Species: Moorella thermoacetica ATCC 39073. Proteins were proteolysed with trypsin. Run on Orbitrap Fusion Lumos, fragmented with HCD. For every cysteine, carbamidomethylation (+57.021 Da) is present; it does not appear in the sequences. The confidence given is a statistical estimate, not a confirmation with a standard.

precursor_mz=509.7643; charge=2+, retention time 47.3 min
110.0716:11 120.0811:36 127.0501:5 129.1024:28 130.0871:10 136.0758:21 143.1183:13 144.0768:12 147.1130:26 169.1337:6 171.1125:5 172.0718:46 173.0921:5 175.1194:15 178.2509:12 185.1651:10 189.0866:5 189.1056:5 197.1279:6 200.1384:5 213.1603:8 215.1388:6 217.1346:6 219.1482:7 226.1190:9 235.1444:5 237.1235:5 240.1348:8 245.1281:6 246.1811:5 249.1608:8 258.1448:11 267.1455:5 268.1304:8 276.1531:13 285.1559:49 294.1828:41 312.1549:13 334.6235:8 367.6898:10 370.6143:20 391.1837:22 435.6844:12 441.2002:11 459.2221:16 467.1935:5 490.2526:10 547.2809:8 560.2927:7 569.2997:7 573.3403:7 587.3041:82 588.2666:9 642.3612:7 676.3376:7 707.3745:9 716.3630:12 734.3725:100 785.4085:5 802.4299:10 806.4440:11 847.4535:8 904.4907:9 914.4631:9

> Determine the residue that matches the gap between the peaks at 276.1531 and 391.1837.
The spacing of 115.0306 matches aspartate (D), whose residue mass is 115.0269.

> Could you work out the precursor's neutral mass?
Multiplying (m/z − 1.00728) by 2 gives a neutral mass of 1017.514 Da.

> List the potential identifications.
NGIFPVDEK
Probability: 99%

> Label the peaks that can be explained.
- 120.0811: Imm-F
- 129.1024: y1-H2O
- 130.0871: y1-NH3
- 143.1183: GI-CO internal
- 144.0768: a2
- 147.1130: y1
- 169.1337: PV-CO internal
- 171.1125: GI internal
- 172.0718: b2
- 197.1279: PV internal
- 217.1346: FP-CO internal
- 245.1281: FP internal
- 258.1448: y2-H2O
- 267.1455: b3-H2O
- 268.1304: b3-NH3
- 276.1531: y2
- 285.1559: b3
- 312.1549: PVD internal
- 367.6898: y6(2+)
- 391.1837: y3
- 441.2002: PVDE internal
- 459.2221: FPVD internal
- 490.2526: y4
- 587.3041: y5
- 716.3630: y6-H2O
- 734.3725: y6
- 847.4535: y7

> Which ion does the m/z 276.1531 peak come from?
For m/z 276.1531, the assignment is y2: the last 2 residues (EK), charge 1+.

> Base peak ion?
You are looking at y6 at m/z 734.3725, which corresponds to the last 6 residues (FPVDEK), charge 1+.

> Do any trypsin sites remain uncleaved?
The peptide contains none.